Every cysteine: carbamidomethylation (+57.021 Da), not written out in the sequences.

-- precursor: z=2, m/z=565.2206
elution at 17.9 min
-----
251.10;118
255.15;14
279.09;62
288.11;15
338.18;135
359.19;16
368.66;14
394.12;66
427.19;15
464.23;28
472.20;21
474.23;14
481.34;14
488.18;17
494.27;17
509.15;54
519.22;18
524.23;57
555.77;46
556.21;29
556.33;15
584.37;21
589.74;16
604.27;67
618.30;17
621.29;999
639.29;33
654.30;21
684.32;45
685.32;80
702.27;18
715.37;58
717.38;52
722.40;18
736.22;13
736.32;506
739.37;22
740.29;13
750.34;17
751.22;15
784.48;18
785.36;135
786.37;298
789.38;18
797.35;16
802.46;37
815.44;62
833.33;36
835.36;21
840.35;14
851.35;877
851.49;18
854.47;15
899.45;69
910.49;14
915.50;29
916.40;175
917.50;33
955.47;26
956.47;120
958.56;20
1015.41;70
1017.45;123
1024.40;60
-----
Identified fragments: 338.18 [y2 +YR] | 524.23 [y4 +AD] | 621.29 [y5 +P] | 736.32 [y6 +D] | 368.66 [y6 2+] | 851.35 [y7 +D] | 279.09 [b2 +DY] | 394.12 [b3 +D] | 509.15 [b4 +D] | 604.27 [y5-NH3] | 833.33 [y7-H2O] | 251.10 [a2] | 556.21 [prec-H2O 2+]
Sequences that fit:
1. DYDDPADYR, probability 0.99
Modifications: none
Molecular formula: C48H64N12O20
Monoisotopic mass: 1128.4360 Da
Mass error: -8.3 ppm
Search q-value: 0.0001
From protein: DUF3824 domain-containing protein (PDIGIT_LOCUS8536, A0A9W4UGU3)
Taxon: Periconia digitata
Observed mass: 1128.427 Da

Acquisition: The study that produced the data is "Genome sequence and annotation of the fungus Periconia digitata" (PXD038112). Organism: Periconia digitata. The digesting enzyme was trypsin. What were the spectra measured on? timsTOF Pro.